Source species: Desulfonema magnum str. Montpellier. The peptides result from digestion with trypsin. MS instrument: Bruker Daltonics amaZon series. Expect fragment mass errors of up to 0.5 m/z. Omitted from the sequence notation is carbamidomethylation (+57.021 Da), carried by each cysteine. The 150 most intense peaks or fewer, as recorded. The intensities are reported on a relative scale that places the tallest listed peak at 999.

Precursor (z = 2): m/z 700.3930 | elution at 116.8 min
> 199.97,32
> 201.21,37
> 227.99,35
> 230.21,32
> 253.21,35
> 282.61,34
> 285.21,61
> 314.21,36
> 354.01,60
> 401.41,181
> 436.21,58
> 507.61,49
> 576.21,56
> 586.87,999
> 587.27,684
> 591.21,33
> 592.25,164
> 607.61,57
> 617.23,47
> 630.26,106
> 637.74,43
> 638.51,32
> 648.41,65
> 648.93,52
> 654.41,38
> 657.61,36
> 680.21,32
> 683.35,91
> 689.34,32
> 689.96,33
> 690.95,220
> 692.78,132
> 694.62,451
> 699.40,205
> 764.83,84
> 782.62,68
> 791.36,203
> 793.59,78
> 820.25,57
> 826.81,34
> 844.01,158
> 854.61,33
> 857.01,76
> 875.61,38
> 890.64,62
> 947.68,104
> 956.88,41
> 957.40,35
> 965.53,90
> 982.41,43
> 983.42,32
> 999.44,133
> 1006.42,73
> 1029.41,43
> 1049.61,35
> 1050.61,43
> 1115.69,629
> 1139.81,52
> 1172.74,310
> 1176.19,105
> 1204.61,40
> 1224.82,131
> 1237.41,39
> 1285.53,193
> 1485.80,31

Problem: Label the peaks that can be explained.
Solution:
401.41	y_3 +IIR
791.36	y_6 +CMV
890.64	y_7 +V
947.68	y_8 +G
1115.69	y_10 +PA
1172.74	y_11 +G
586.87	y_11(2+)
1285.53	y_12 +I
285.21	b_3 +NIG
999.44	b_10
436.21	b_5-NH3
592.25	b_7-NH3
982.41	b_10-NH3
983.42	b_10-NH3 iso1

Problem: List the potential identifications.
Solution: NIGPAGVCMVIIR 99%

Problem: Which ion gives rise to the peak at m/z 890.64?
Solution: m/z 890.64 is y_7: the last 7 residues (VCMVIIR), charge 1+.

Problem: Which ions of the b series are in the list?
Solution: b3 and b10.